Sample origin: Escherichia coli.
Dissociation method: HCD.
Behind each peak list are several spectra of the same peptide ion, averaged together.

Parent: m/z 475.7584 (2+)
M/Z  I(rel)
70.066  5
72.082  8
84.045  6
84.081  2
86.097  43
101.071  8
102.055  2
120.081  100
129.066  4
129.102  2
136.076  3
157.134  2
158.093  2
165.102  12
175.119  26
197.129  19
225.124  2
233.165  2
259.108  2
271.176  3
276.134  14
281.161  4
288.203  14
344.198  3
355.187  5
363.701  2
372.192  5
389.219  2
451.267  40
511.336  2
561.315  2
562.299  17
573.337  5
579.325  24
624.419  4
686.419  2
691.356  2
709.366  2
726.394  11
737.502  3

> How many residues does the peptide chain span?
Length: 7 residues.

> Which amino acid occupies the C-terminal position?
Arginine, i.e. R.

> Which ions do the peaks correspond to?
84.045,a1+
86.097,immonium L/I
101.071,immonium Q
120.081,immonium F
136.076,immonium Y
158.093,y1-NH3+
175.119,y1+
197.129,a2+
225.124,b2+
271.176,y2-NH3+
276.134,internal FQ
288.203,y2+
344.198,a3+
355.187,y5-NH3++
363.701,y5++
372.192,b3+
389.219,internal IFQ
451.267,y3+
561.315,y4-H2O+
562.299,y4-NH3+
579.325,y4+
709.366,y5-NH3+
726.394,y5+

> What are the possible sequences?
Q[-17.0265]IFQYLR
P(correct): 99%

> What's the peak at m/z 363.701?
m/z 363.701 represents y5++, namely the last 5 residues (FQYLR), charge 2+.

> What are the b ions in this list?
b2 and b3.